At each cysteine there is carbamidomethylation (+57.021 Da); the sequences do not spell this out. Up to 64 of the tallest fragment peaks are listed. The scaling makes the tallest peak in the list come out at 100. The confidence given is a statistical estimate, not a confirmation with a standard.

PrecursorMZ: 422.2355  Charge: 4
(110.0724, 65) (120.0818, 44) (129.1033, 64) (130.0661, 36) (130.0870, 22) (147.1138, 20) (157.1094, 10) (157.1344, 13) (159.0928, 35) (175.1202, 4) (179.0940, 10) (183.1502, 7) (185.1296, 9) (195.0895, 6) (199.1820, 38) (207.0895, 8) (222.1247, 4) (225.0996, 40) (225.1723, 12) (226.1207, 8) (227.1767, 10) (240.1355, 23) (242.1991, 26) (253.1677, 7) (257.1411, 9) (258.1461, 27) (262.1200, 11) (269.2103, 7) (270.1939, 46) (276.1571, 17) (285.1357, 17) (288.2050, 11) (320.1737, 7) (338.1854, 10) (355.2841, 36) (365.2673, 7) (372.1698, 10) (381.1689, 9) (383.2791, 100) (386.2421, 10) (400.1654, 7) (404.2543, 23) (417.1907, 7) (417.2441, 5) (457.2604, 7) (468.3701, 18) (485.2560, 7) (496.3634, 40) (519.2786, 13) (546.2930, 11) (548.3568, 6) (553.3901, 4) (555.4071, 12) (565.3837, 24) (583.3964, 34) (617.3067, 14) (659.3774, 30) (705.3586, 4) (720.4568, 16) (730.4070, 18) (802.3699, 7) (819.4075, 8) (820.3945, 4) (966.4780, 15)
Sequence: RILLSHFNWDKEK
Posterior probability: 0.99
Lower-ranked matches: none close
Protein match: E3 ubiquitin-protein ligase ARIH1 (ARIH1, Q9Y4X5)
Organism: Homo sapiens
Precursor neutral mass: 1684.913 Da
Fragment annotation:
(110.0724, 65) [H immonium] (120.0818, 44) [F immonium] (129.1033, 64) [y1-H2O] (130.0661, 36) [unknown] (130.0870, 22) [y1-NH3] (147.1138, 20) [y1] (157.1094, 10) [unknown] (157.1344, 13) [unknown] (159.0928, 35) [W immonium] (175.1202, 4) [unknown] (179.0940, 10) [unknown] (183.1502, 7) [unknown] (185.1296, 9) [unknown] (195.0895, 6) [unknown] (199.1820, 38) [int(IL-CO)] (207.0895, 8) [int(SH-H2O)] (222.1247, 4) [unknown] (225.0996, 40) [int(SH)] (225.1723, 12) [unknown] (226.1207, 8) [unknown] (227.1767, 10) [int(IL)] (240.1355, 23) [unknown] (242.1991, 26) [a2] (253.1677, 7) [b2-NH3] (257.1411, 9) [int(HF-CO)] (258.1461, 27) [y2-H2O] (262.1200, 11) [int(FN)] (269.2103, 7) [unknown] (270.1939, 46) [b2] (276.1571, 17) [y2] (285.1357, 17) [int(HF)] (288.2050, 11) [unknown] (320.1737, 7) [int(LSH-H2O)] (338.1854, 10) [int(LSH)] (355.2841, 36) [a3] (365.2673, 7) [b3-H2O] (372.1698, 10) [int(SHF)] (381.1689, 9) [unknown] (383.2791, 100) [b3] (386.2421, 10) [y3-H2O] (400.1654, 7) [unknown] (404.2543, 23) [y3] (417.1907, 7) [unknown] (417.2441, 5) [unknown] (457.2604, 7) [unknown] (468.3701, 18) [a4] (485.2560, 7) [int(LSHF)] (496.3634, 40) [b4] (519.2786, 13) [y4] (546.2930, 11) [unknown] (548.3568, 6) [unknown] (553.3901, 4) [unknown] (555.4071, 12) [unknown] (565.3837, 24) [b5-H2O] (583.3964, 34) [b5] (617.3067, 14) [unknown] (659.3774, 30) [unknown] (705.3586, 4) [y5] (720.4568, 16) [b6] (730.4070, 18) [unknown] (802.3699, 7) [unknown] (819.4075, 8) [y6] (820.3945, 4) [unknown] (966.4780, 15) [y7]

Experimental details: The sample is from Homo sapiens. Ion dissociation was performed by HCD.